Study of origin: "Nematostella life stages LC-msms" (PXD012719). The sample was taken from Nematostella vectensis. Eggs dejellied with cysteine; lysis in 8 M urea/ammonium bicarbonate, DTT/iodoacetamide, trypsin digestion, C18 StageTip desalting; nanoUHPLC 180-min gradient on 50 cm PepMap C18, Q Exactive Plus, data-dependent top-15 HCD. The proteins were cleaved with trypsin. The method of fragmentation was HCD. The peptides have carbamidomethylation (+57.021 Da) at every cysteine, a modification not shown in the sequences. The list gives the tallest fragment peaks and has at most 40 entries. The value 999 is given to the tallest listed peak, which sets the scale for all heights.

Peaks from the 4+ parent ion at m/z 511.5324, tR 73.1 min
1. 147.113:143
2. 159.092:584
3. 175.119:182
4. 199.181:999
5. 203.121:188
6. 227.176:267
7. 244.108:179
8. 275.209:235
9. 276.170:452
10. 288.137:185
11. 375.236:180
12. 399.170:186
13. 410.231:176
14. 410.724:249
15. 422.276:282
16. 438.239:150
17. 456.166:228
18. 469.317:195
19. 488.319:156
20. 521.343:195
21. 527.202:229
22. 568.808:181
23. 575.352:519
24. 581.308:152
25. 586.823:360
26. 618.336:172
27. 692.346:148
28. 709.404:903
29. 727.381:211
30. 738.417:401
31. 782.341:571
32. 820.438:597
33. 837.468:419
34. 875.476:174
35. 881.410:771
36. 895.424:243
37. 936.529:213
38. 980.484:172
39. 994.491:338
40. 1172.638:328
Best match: ILGSGIHNSEVVQGMVFKK, 90%
Modified residues: none
Mass error: +1.1 ppm
Bonds covered: 8 of 18
Protein match: T-complex protein 1 subunit theta (NEMVEDRAFT_v1g244189, A7SBU6)
Position in protein: 206-224
Matched peaks:
a2: 199.18
y6: 709.40
y7-NH3: 820.44
y7: 837.47
y3: 422.28
b2: 227.18
y7-NH3^2+: 410.72
y2: 275.21
y8: 936.53
y4: 521.34
int(GMV): 288.14
y1: 147.11
Probably mixed in: CGTHAPGWMVGSHPSLHYSLVTR [z=5] - y1 175.12, y3 375.24, b4 456.17, y4 488.32, b5 527.20, y5 575.35, y6 738.42, y7 875.48, y10 1172.64